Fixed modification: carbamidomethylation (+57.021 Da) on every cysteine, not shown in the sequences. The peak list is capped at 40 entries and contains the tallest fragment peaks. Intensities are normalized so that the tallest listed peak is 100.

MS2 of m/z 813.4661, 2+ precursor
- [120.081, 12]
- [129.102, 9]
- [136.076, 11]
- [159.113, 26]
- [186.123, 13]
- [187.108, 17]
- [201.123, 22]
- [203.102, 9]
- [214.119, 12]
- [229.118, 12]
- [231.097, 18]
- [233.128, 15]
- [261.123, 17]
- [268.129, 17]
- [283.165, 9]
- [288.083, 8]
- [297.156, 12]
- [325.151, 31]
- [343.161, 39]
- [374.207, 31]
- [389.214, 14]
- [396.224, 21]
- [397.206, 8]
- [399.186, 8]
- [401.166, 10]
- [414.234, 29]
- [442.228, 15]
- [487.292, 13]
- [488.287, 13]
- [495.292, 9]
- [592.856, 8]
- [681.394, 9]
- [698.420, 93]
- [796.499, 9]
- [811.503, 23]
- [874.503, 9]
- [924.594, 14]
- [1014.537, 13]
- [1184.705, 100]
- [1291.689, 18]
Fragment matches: 389.214 y3 +NQK, 488.287 y4 +V, 698.420 y6 +PL, 811.503 y7 +L, 924.594 y8 +L, 1184.705 y10 +PY, 592.856 y10++, 229.118 b2 +EV, 343.161 b4 +GG, 442.228 b5 +V, 129.102 y1-H2O, 681.394 y6-NH3, 268.129 b3-H2O, 325.151 b4-H2O, 201.123 a2, 414.234 a5, 186.123 VN-CO internal, 214.119 VN internal, 233.128 PY-CO internal, 261.123 PY internal, 374.207 PYL internal, 487.292 PYLL internal, 136.076 imm. Y
Likeliest peptide: EVGGVPYLLPLVNQK, 0.99
Modified residues: none
Molecular formula: C76H124N18O21
Precursor error: -0.7 ppm
Intensity explained: 72%
Protein: Ester hydrolase C11orf54 (C11orf54, Q9H0W9)
Position in protein: 61-75
Protein's organism: Homo sapiens
Observed mass: 1624.918 Da

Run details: The sample originates from Homo sapiens. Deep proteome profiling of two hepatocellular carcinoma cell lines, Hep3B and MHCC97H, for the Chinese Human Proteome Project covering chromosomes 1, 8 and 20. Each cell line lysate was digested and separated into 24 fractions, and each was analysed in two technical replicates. The sample: run type: fraction series; strain: Hep3B; material: cells; health: hepatocellular carcinoma; method: Q Exactive, data-dependent LC-MS/MS; fraction: fraction 15. Precursors were fragmented using HCD.